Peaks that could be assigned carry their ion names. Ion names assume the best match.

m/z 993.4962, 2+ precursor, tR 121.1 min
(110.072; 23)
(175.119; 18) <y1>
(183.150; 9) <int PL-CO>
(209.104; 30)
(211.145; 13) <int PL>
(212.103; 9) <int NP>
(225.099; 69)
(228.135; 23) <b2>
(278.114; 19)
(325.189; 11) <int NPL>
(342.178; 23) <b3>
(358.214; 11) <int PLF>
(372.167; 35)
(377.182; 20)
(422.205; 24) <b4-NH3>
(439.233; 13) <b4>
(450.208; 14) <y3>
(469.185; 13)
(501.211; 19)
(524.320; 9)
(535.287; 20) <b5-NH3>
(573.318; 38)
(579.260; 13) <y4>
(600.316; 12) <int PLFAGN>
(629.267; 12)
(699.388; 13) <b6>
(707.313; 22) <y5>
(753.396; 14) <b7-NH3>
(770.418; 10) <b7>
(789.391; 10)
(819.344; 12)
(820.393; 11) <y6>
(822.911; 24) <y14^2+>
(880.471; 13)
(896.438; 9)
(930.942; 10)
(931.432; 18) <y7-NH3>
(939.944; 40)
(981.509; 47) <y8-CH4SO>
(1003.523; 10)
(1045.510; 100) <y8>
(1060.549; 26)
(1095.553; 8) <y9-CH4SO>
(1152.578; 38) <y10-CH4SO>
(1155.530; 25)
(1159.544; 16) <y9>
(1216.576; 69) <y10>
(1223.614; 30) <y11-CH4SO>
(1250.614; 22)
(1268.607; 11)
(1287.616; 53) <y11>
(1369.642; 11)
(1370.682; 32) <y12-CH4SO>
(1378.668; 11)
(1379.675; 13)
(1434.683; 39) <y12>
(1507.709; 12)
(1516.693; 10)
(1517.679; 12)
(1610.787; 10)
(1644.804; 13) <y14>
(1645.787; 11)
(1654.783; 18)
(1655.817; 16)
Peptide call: LNNPLFAGNPQLQEQM(ox)R
Estimated probability: 99%
Mods: oxidation on M16
Chemical formula: C85H136N26O27S
Error: -0.5 ppm
Backbone bonds with an ion: 13 of 16
Measured neutral mass: 1984.978 Da
Peptide ends: one end was not made by the enzyme
Residues the ladder does not order: L1-N2, P10-Q11, Q15-M16

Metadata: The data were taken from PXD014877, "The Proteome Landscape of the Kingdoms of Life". Sample details: organism: Gallus gallus; fraction: high-pH fraction 7. Peptides were generated by digestion with trypsin. Measured on Q Exactive (HCD).